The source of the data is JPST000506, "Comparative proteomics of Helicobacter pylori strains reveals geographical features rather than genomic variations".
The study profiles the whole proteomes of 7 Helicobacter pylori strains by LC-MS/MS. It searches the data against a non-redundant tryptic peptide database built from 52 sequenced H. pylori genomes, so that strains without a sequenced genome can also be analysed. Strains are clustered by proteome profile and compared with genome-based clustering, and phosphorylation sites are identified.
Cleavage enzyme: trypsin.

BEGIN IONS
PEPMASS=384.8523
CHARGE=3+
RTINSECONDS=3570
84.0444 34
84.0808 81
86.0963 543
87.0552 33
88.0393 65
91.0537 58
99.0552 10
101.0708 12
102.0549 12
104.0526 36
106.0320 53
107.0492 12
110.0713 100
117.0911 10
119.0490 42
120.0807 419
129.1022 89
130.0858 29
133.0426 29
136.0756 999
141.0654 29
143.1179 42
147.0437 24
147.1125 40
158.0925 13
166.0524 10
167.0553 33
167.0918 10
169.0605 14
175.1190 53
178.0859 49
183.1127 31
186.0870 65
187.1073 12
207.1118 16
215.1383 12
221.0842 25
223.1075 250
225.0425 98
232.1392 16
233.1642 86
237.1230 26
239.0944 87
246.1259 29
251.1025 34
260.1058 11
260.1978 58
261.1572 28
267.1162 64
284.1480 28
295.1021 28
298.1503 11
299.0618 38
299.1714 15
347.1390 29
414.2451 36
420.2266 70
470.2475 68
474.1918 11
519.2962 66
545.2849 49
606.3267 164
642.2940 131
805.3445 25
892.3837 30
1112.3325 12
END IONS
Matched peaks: {"y1 +R": 175.1190, "y3 +TH(cam)": 470.2475, "y5 +GD": 642.2940, "y6 +Y": 805.3445, "y7 +S": 892.3837, "b2 +LF": 261.1572, "y1-17": 158.0925, "a2": 233.1642, "SY-28 internal": 223.1075, "SY internal": 251.1025, "imm L/I": 86.0963, "imm D": 88.0393, "imm H": 110.0713, "imm F": 120.0807, "imm Y": 136.0756}
Hits:
1) LFSYGDTH(cam)R - very low, 35%
Observed mass: 1151.535 Da